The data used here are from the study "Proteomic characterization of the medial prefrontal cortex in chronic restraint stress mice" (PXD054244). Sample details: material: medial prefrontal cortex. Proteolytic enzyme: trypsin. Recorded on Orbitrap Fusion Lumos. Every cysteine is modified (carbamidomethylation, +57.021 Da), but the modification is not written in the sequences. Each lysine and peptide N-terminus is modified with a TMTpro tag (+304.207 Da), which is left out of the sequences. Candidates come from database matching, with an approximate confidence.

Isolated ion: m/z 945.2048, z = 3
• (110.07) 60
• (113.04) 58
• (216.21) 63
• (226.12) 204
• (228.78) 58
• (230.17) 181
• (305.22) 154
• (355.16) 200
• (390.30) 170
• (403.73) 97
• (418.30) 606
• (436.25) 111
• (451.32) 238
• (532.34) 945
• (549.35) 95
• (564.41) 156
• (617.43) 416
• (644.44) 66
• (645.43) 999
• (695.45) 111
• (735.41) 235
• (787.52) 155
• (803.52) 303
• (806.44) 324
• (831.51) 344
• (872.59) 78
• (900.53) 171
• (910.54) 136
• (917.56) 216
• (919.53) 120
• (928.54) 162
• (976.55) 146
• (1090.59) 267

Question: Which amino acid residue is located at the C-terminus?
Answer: Lysine, written K.

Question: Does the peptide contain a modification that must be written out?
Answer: No modifications to list.

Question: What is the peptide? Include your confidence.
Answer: MLGEALGNPQEVGPLLNTMIK
Probability: 0.99

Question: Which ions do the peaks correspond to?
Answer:
- intact tag, 305.22
- PQE internal, 355.16
- b1, 436.25
- y1, 451.32
- b2, 549.35
- y2, 564.41
- y3, 695.45
- b4, 735.41
- b5, 806.44
- y5, 910.54
- b6, 919.53
- b7, 976.55
- b8, 1090.59

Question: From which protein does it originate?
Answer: Hypoxia-inducible factor 1-alpha inhibitor (Hif1an, Q8BLR9), residues 325 to 345.

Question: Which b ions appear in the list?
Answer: b1, b2, b4, b5, b6, b7 and b8.

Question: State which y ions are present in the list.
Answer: y1, y2, y3 and y5.